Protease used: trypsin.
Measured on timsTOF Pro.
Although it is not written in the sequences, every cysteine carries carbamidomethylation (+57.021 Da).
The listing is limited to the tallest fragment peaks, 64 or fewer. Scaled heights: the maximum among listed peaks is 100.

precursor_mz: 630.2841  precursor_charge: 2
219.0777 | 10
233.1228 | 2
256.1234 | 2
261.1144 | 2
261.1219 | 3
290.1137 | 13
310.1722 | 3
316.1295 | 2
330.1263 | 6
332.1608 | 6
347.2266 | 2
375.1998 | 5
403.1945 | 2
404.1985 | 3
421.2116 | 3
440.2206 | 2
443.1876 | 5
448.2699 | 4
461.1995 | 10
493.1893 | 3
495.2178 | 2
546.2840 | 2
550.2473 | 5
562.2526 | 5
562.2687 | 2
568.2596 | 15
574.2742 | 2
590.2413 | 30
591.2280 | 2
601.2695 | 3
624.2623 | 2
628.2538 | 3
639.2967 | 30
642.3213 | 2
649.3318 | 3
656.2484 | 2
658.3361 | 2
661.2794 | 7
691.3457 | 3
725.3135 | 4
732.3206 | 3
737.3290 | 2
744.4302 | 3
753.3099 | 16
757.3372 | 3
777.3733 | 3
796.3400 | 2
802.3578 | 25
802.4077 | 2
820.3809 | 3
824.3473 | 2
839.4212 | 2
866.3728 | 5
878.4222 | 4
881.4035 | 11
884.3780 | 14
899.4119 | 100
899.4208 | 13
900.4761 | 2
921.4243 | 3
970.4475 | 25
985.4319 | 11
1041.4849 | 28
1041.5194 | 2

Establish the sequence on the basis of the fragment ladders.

For precursor m/z 630.2841 and charge 2+: neutral mass 1258.554 Da.

The y-ion series, read from the C-terminus, with a start of 19.018 (water plus a proton):
y2 310.1722: +291.1544 = a gap, perhaps K + Y
y4 568.2596: +258.0874 = a gap consistent with E + E
y5 639.2967: +71.0371 = A
y6 802.3578: +163.0611 = Y
y7 899.4119: +97.0541 = P
y8 970.4475: +71.0356 = A
y9 1041.4849: +71.0374 = A
From the final y ion to the full peptide (MH+): 218.08 = a gap, perhaps A + M(+15.99), or M + S

The b series goes from the N-terminus, and its starting value is a proton (1.007):
b2 219.0777: +218.0704 = a gap, perhaps A + M(+15.99), or M + S
b3 290.1137: +71.0360 = A

These steps get as far as <gap 218.0704>AAPYA<gap 258.0874><gap 291.1544>, leaving the gaps open.

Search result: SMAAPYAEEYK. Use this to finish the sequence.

218.0704 = SM (calculated 218.073)
258.0874 = EE (calculated 258.085)
291.1544 = YK (calculated 291.158)
Peptide mass: 1258.554 Da (calculated).

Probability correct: 99%
Peaks accounted for: 219.0777 = b(2), 261.1219 = internal-PY, 290.1137 = b(3), 310.1722 = y(2), 330.1263 = internal-AEE, 332.1608 = internal-APY, 403.1945 = internal-AAPY, 461.1995 = internal-PYAE, 493.1893 = internal-YAEE, 550.2473 = y(4)-H2O, 568.2596 = y(4), 590.2413 = internal-PYAEE, 639.2967 = y(5), 753.3099 = internal-PYAEEY, 802.3578 = y(6), 881.4035 = y(7)-H2O, 899.4119 = y(7), 970.4475 = y(8), 1041.4849 = y(9)